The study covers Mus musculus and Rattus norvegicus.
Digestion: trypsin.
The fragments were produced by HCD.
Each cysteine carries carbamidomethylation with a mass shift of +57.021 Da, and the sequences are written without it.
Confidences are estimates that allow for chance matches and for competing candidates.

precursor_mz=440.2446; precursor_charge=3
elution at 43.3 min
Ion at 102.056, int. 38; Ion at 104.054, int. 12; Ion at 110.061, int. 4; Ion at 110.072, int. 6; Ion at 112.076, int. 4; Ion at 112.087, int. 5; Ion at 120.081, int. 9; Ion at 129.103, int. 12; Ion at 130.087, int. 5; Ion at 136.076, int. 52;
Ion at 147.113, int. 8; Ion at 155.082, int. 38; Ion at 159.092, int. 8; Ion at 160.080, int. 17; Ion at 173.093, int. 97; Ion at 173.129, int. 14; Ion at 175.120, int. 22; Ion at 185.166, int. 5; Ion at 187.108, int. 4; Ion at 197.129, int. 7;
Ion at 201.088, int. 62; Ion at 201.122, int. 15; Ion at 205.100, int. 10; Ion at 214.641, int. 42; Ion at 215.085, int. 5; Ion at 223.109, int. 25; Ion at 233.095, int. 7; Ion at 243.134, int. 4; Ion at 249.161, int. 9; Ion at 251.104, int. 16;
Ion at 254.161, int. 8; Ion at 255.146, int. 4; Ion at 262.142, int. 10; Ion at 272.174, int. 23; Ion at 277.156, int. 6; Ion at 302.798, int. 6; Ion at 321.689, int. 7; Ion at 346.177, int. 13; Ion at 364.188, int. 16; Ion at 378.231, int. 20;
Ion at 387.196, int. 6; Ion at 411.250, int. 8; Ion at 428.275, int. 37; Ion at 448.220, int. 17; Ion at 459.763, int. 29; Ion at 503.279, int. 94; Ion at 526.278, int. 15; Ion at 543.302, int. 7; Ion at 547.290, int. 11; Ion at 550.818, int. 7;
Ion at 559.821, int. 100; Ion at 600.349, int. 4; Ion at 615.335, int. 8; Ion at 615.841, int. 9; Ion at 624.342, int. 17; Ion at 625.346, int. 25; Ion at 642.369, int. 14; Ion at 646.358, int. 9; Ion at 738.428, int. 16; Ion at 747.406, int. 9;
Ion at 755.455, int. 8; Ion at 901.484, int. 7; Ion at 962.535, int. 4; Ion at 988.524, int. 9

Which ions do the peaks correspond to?
175.120 is y1, 272.174 is y2, 428.275 is y3, 214.641 is y3 2+, 543.302 is y4, 642.369 is y5, 321.689 is y5 2+, 755.455 is y6, 378.231 is y6 2+, 459.763 is y7 2+, 503.279 is y8 2+, 559.821 is y9 2+, 624.342 is y10 2+, 201.088 is b2, 254.161 is y2-H2O, 255.146 is y2-NH3, 411.250 is y3-NH3, 526.278 is y4-NH3, 625.346 is y5-NH3, 738.428 is y6-NH3, 901.484 is y7-NH3, 988.524 is y8-NH3, 550.818 is y9-H2O 2+, 615.335 is y10-H2O 2+, 173.093 is a2, 173.129 is internal-LS-CO, 201.122 is internal-LS, 223.109 is internal-SY-CO, 243.134 is internal-EL, 249.161 is internal-YL-CO, 251.104 is internal-SY, 277.156 is internal-YL, 346.177 is internal-LSY-H2O, 364.188 is internal-LSY, 102.056 is imm E, 112.087 is imm R-NH3, 136.076 is imm Y, 615.841 is y10-H2O 2+ iso1

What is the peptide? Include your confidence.
AELSYLVDRPR (high)
Probable co-eluting peptide: MTVVWDK, 2+, precursor 439.73. Ions: 147.113 is y1, 233.095 is b2, 262.142 is y2, 448.220 is y3, 547.290 is y4, 646.358 is y5, 747.406 is y6